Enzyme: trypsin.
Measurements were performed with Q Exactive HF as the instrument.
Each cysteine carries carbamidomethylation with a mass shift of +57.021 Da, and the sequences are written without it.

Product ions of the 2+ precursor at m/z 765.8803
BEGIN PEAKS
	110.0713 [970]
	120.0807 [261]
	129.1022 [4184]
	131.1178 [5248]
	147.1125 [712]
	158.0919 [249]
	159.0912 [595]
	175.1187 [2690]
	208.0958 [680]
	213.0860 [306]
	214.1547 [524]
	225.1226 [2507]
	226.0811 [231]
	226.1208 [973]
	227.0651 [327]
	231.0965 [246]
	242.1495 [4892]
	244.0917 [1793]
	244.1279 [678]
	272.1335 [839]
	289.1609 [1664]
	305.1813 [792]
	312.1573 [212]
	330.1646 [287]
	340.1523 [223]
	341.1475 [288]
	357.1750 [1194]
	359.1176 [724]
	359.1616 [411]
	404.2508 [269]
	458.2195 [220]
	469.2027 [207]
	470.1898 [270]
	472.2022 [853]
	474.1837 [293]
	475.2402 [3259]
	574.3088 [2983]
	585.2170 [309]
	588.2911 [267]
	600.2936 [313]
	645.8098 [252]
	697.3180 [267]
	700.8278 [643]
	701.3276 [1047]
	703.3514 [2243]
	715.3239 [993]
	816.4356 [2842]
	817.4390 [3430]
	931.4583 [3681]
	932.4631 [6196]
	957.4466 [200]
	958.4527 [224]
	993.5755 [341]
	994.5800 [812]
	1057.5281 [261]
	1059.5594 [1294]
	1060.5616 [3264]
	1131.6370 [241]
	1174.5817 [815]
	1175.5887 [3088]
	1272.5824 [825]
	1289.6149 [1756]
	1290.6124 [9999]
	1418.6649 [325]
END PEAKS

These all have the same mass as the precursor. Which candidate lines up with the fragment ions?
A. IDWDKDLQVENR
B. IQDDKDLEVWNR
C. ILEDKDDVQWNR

Choice B, IQDDKDLEVWNR. The b and y ion matches total 2 for A, 16 for B and 3 for C.

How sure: 0.99
Ions assigned:
- y1-NH3, 158.0919
- Imm-W, 159.0912
- y1, 175.1187
- a2, 214.1547
- b2-NH3, 225.1226
- b2, 242.1495
- int QD, 244.0917
- int DK, 244.1279
- y2-NH3, 272.1335
- y2, 289.1609
- b3-NH3, 340.1523
- b3, 357.1750
- int QDD, 359.1176
- b4, 472.2022
- int DDKD, 474.1837
- y3, 475.2402
- y4, 574.3088
- b5, 600.2936
- b6-H2O, 697.3180
- y11-NH3 2+, 700.8278
- y11-NH3 2+ isotope, 701.3276
- y5, 703.3514
- b6, 715.3239
- y6, 816.4356
- y7, 931.4583
- b8, 957.4466
- b8 isotope, 958.4527
- y8, 1059.5594
- y9, 1174.5817
- y10-NH3, 1272.5824
- y10, 1289.6149